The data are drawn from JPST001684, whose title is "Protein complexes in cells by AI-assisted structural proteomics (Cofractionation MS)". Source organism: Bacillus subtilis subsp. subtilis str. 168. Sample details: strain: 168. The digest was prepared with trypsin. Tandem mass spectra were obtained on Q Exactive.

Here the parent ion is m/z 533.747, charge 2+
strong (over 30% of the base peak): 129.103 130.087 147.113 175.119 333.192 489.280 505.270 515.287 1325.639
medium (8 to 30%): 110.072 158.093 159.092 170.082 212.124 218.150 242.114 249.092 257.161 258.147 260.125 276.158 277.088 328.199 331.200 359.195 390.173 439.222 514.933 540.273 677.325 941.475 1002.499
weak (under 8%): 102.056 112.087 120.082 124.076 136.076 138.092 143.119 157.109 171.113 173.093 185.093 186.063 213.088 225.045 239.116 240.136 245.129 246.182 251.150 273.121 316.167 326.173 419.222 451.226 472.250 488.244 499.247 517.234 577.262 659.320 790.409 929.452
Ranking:
- M[Oxidation]EIHTYEK (99%)
Mods: oxidation on M1
Chemical formula: C46H71N11O16S
Monoisotopic mass: 1065.4801 Da
Bond coverage: 6 of 7
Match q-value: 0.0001
Protein match: Carboxypeptidase 1 (ypwA, P50848)
Protein's organism: Bacillus subtilis
Observed mass: 1065.479 Da
Ions assigned:
  129.103 y1-H2O+
  147.113 y1+
  130.087 y1-NH3+
  677.325 y5+
  110.072 Imm-H
  249.092 a2+
  540.273 y4+
  277.088 b2+
  439.222 y3+
  390.173 b3+
  258.147 y2-H2O+
  276.158 y2+
  659.320 y5-H2O+
  790.409 y6+
  136.076 Imm-Y
  451.226 y7-H2O++
  213.088 b2-CH4SO+
  326.173 b3-CH4SO+
  102.056 Imm-E